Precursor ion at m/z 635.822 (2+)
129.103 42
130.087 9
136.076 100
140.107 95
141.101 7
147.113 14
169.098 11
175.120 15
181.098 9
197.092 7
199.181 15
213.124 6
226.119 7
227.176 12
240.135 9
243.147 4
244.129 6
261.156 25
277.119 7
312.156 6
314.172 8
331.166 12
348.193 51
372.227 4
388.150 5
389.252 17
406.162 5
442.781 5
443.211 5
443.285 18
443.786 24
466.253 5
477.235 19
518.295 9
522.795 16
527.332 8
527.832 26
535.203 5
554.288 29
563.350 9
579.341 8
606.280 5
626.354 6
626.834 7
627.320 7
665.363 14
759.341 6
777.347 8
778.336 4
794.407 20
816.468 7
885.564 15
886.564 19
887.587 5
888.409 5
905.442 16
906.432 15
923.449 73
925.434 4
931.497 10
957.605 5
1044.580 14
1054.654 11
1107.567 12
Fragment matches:
y1 +K	147.11
y2 +N	261.16
y3 +K	389.25
y4 +E	518.30
y5 +F	665.36
y6 +E	794.41
y7 +E	923.45
y8 +K(+56.03)	1107.57
y8 2+	554.29
b2 +YK(+56.03)	348.19
b3 +E	477.24
b4 +E	606.28
y1-H2O	129.10
y1-NH3	130.09
y2-H2O	243.15
y2-NH3	244.13
y3-NH3	372.23
y7-H2O	905.44
b2-NH3	331.17
internal EF	277.12
internal K(+56.03)E	314.17
internal EEF-H2O	388.15
internal EEF	406.16
internal EEFE	535.20
immonium Y	136.08
First choice: YK(+56.03)EEFEKNK
Conf.: 90%
Mods: propionylation on K2; Molecular formula: C58H87N13O19; Monoisotopic mass: 1269.6241 Da; Matched intensity: 52%; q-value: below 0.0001; Protein: LIM and SH3 domain protein 1 (LASP1, Q14847); Neutral mass: 1269.629 Da

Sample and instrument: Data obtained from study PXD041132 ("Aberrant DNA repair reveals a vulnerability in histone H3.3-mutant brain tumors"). The biological material was derived from Homo sapiens. Conditions of this sample: strain: U2OS; material: cells (histone gel bands from total extract). Enzyme used for proteolysis: trypsin. Instrument: Q Exactive HF, HCD.